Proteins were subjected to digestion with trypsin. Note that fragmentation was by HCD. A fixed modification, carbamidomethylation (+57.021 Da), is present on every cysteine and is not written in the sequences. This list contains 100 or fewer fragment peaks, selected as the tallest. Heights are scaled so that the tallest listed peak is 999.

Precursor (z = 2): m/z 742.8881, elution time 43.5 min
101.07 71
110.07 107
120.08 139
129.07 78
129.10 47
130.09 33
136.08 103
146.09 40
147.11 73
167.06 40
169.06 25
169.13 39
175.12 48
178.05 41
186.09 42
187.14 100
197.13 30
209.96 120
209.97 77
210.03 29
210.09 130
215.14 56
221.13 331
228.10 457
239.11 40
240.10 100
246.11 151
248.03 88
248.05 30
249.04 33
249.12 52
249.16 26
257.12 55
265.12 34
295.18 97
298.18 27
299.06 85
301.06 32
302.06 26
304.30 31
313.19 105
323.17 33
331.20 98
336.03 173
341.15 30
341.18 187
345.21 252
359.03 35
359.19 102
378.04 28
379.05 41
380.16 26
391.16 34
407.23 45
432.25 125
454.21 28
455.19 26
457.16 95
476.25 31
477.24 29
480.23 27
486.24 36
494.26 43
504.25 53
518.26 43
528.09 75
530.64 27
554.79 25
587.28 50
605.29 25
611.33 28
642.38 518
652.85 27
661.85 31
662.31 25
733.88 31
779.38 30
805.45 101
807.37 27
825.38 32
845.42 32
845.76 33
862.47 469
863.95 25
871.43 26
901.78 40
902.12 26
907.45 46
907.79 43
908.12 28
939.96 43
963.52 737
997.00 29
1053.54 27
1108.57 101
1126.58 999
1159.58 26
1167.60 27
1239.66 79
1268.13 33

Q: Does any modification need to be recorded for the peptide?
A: No modifications to list.

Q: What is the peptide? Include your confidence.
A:
1. GSTIYTGYPLSPTK: firm

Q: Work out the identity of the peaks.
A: y1-H2O at 129.10 | y1-NH3 at 130.09 | Y immonium at 136.08 | y1 at 147.11 | internal TI-CO at 187.14 | internal TI-H2O at 197.13 | internal TI at 215.14 | b3-H2O at 228.10 | b3 at 246.11 | internal YT at 265.12 | internal PLS at 298.18 | a4 at 331.20 | b4-H2O at 341.18 | y3 at 345.21 | b4 at 359.19 | y4 at 432.25 | b5-H2O at 504.25 | y10-H2O++ at 554.79 | b6-H2O at 605.29 | y11-H2O++ at 611.33 | y6 at 642.38 | y12-H2O++ at 661.85 | b7-H2O at 662.31 | precursor-H2O++ at 733.88 | y7 at 805.45 | b8-H2O at 825.38 | y8 at 862.47 | y9 at 963.52 | y10-H2O at 1108.57 | y10 at 1126.58 | y11 at 1239.66

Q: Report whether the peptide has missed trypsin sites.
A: No, none.

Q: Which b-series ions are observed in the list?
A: b3 and b4.

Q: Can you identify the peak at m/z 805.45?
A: The annotation at m/z 805.45 is y7, which stands for the last 7 residues (YPLSPTK), charge 1+.